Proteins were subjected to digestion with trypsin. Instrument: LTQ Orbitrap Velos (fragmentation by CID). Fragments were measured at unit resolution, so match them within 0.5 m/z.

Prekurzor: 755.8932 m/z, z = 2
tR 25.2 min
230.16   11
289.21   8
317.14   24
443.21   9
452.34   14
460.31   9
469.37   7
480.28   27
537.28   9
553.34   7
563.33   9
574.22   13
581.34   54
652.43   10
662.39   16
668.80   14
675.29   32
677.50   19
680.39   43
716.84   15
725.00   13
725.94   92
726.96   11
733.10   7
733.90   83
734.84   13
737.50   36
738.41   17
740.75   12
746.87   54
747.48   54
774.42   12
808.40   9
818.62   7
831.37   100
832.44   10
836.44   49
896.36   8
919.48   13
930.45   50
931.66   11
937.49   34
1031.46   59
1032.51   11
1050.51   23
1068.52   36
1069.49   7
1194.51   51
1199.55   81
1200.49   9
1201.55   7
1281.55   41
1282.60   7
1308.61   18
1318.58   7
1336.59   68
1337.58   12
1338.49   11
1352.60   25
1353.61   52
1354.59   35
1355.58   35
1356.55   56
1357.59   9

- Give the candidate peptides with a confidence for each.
  [TMT6plex]-SYTVGVTMMHR (confidence 99%)

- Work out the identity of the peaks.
  443.21 (y3); 574.22 (y4); 675.29 (y5); 774.42 (y6); 831.37 (y7); 930.45 (y8); 1031.46 (y9); 1194.51 (y10); 317.14 (b1); 480.28 (b2); 581.34 (b3); 680.39 (b4); 737.50 (b5); 836.44 (b6); 937.49 (b7); 1068.52 (b8); 1199.55 (b9); 1336.59 (b10); 668.80 (b10++); 563.33 (b3-H2O); 662.39 (b4-H2O); 818.62 (b6-H2O); 919.48 (b7-H2O); 1050.51 (b8-H2O); 1318.58 (b10-H2O); 289.21 (a1); 452.34 (a2); 553.34 (a3); 652.43 (a4); 808.40 (a6); 1308.61 (a10); 746.87 (precursor-H2O++); 738.41 (b5 iso1); 832.44 (y7 iso1); 1032.51 (y9 iso1); 1069.49 (b8 iso1); 1200.49 (b9 iso1); 1337.58 (b10 iso1)

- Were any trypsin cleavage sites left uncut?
  None present.

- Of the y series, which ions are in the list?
  y3, y4, y5, y6, y7, y8, y9 and y10.